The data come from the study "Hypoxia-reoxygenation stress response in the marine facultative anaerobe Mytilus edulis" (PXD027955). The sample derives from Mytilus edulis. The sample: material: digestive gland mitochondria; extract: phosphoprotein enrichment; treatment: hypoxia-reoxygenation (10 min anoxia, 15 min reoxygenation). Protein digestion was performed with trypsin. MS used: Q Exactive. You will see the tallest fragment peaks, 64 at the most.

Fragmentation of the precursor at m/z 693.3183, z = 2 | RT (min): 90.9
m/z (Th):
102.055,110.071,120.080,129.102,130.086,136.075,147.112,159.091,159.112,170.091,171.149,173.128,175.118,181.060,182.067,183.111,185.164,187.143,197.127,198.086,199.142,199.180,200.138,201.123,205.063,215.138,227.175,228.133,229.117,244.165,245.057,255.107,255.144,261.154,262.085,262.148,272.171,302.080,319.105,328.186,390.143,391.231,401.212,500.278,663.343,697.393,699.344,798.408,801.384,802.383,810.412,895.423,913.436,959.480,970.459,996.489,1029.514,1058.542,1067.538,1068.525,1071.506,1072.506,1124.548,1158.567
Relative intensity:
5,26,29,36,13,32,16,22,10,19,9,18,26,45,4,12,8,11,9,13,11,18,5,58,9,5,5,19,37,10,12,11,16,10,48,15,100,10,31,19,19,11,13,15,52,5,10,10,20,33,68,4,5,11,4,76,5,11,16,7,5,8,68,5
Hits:
#1 NM(ox)GAWFYVEPR (99%)
Mods: oxidation on M2
Calculated mass: 1384.6234 Da
Precursor mass error: -1.0 ppm
Matched intensity: 59%
Bonds covered: 9 of 10
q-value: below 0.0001
Observed mass: 1384.622 Da
Order not shown by the fragments: N1-M2
Annotation:
y(2) 272.17
y(7) 996.49
y(9) 1124.55
y(6) 810.41
int. VE-CO 201.12
y(5) 663.34
b(2) 262.09
int. VE 229.12
imm Y 136.08
b(3) 319.11
imm F 120.08
y(1) 175.12
imm W 159.09
b(4) 390.14
y(2)-NH3 255.14
y(4) 500.28
y(3) 401.21
b(2)-CH4SO 198.09
b(2)-NH3 245.06
b(3)-CH4SO 255.11
b(3)-NH3 302.08
int. M(ox)G 205.06
imm E 102.06